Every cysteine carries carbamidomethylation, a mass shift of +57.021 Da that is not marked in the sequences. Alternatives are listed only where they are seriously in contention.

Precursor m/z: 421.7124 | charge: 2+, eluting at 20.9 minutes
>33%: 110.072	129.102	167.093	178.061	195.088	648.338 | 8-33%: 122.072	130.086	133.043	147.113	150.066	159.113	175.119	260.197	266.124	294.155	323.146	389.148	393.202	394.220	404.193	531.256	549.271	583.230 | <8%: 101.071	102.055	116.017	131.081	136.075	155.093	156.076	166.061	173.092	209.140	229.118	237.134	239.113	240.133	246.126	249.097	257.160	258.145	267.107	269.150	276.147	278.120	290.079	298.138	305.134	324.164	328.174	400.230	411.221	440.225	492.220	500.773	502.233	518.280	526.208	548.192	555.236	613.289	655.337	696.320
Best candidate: GHVECLK
Conf.: firm, 98%
Modifications: only the fixed ones
Calculated monoisotopic mass: 841.4116 Da
Precursor mass error: -1.6 ppm
Protein: Ankycorbin (Rai14, Q9EP71)
Neutral mass: 841.410 Da
Residues the ladder does not order: E4-C5
What each peak is: b2+ at 195.088; y5+ at 648.338; y1-H2O+ at 129.102; H immonium at 110.072; a2+ at 167.093; y1+ at 147.113; y6++ at 393.202; y1-NH3+ at 130.086; internal-VEC at 389.148; y4+ at 549.271; b3+ at 294.155; b5+ at 583.230; y2+ at 260.197; C(cam) immonium at 133.043; y4-H2O+ at 531.256; E immonium at 102.055; internal-HV at 237.134; internal-EC at 290.079; internal-HVEC at 526.208; internal-VE at 229.118; b6+ at 696.320; internal-VECL at 502.233; internal-HV-CO at 209.140; b3-H2O+ at 276.147; a5+ at 555.236

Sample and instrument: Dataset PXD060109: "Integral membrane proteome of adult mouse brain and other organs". The material is from Mus musculus. Proteins were cut into peptides with trypsin.